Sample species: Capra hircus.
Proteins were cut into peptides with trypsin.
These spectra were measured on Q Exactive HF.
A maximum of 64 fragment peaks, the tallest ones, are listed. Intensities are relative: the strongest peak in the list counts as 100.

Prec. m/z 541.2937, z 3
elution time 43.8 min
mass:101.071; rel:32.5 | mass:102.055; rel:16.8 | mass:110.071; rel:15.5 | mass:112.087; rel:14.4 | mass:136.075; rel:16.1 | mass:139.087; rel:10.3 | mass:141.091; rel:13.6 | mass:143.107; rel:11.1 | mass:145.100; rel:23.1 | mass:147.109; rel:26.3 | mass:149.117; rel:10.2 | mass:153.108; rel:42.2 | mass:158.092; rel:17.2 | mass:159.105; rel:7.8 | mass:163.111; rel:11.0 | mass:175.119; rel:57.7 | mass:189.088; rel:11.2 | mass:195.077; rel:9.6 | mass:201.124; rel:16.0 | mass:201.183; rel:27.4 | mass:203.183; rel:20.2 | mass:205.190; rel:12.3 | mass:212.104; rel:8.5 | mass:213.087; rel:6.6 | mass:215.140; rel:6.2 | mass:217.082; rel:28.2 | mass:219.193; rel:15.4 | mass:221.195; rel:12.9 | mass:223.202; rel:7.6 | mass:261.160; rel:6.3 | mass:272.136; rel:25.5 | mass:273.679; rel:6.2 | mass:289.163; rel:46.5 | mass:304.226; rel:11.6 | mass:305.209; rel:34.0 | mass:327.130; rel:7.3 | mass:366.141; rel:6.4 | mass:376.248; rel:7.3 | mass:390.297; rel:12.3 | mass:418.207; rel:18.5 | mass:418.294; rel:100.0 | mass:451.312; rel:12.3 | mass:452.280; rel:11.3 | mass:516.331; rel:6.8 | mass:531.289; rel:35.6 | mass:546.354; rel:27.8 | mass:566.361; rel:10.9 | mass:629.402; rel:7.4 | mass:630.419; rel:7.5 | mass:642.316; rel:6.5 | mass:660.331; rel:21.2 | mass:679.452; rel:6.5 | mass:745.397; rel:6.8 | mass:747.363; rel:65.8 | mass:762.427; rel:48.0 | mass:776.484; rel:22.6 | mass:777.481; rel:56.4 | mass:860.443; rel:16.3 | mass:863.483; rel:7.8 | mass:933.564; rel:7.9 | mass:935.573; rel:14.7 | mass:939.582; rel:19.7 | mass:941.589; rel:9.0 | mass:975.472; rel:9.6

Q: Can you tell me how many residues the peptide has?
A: Peptide length = 11 residues.

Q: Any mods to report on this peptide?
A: Yes. Modification entry: an iTRAQ 8-plex tag on the N-terminus.

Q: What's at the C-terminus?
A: The residue is arginine (R).

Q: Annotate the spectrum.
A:
175.12  y1+ +R
289.16  y2+ +N
418.21  y3+ +E
531.29  y4+ +L
660.33  y5+ +E
747.36  y6+ +S
860.44  y7+ +I
975.47  y8+ +D
418.29  b1+ +[iTRAQ8plex]-L
546.35  b2+ +Q
762.43  b4+ +TD
158.09  y1-NH3+
272.14  y2-NH3+
642.32  y5-H2O+
745.40  b4-NH3+
390.30  a1+
189.09  internal TD-CO
201.12  internal IS
217.08  internal TD
101.07  Imm-Q
102.06  Imm-E
112.09  Imm-R-NH3

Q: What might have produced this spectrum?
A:
#1 [iTRAQ8plex]-LQTDISELENR (0.99)

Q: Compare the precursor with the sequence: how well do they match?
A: The computed m/z is 541.2948; the error is therefore -2.0 ppm.